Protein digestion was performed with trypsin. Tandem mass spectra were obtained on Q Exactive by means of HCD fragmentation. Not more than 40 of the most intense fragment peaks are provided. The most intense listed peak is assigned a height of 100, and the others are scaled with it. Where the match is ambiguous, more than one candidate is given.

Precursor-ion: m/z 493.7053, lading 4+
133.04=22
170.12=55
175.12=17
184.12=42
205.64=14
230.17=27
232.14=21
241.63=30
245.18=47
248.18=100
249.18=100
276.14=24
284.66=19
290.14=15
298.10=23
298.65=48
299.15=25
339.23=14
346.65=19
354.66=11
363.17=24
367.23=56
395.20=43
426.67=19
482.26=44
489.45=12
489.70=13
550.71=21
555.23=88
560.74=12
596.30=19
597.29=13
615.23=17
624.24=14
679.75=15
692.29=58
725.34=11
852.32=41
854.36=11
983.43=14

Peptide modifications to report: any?
Yes, the peptide bears a TMT 6/10/11-plex tag on the N-terminus, carbamidomethylation on C8 and carbamidomethylation on C10.

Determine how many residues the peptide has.
It has 13 residues.

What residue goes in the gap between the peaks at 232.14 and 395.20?
The two peaks differ by 163.06; this matches tyrosine (Y), residue mass 163.06.

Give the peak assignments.
175.12 -> y1, 232.14 -> y2, 395.20 -> y3, 555.23 -> y4, 692.29 -> y5, 346.65 -> y5(2+), 852.32 -> y6, 426.67 -> y6(2+), 624.24 -> y9(2+), 367.23 -> b1, 184.12 -> b1(2+), 482.26 -> b2, 241.63 -> b2(2+), 596.30 -> b3, 298.65 -> b3(2+), 725.34 -> b4, 363.17 -> b4(2+), 983.43 -> b6, 560.74 -> b7(2+), 550.71 -> y8-H2O(2+), 615.23 -> y9-H2O(2+), 679.75 -> y10-H2O(2+), 290.14 -> b3-NH3(2+), 354.66 -> b4-NH3(2+), 339.23 -> a1, 489.45 -> parent-NH3(4+), 298.10 -> int. HC[Carbamidomethyl], 133.04 -> immonium C(cam), 230.17 -> cleaved tag, 489.70 -> parent-NH3(4+) iso1

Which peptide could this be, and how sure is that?
- [TMT6plex]-HDNEEEHC[Carbamidomethyl]HC[Carbamidomethyl]YGR	99%

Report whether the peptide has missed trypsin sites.
Zero missed sites.